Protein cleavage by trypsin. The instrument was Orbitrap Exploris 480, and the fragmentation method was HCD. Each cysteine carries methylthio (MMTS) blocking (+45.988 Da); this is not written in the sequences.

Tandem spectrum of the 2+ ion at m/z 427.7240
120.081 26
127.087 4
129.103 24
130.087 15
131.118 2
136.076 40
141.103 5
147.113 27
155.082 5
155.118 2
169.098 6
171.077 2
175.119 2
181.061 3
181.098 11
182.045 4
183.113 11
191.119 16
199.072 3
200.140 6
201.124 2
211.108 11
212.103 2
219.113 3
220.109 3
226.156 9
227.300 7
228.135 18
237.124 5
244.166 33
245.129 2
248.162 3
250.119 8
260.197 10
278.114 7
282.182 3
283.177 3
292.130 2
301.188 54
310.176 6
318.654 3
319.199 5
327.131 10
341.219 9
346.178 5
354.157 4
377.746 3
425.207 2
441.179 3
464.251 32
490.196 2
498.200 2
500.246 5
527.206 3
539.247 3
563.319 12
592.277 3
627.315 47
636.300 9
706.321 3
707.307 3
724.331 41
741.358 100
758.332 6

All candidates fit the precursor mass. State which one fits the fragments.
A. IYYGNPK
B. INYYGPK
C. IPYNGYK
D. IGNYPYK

Choice B, INYYGPK. Ion types: b and y; matched: 3 for A, 7 for B, 3 for C and 3 for D.

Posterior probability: 99%
Fragment ions: 147.113 y1, 244.166 y2, 301.188 y3, 464.251 y4, 627.315 y5, 741.358 y6, 228.135 b2, 129.103 y1-H2O, 130.087 y1-NH3, 226.156 y2-H2O, 283.177 y3-H2O, 724.331 y6-NH3, 211.108 b2-NH3, 200.140 a2, 127.087 internal-GP-CO, 155.082 internal-GP, 250.119 internal-NY-CO, 278.114 internal-NY, 441.179 internal-NYY, 498.200 internal-NYYG, 136.076 immonium Y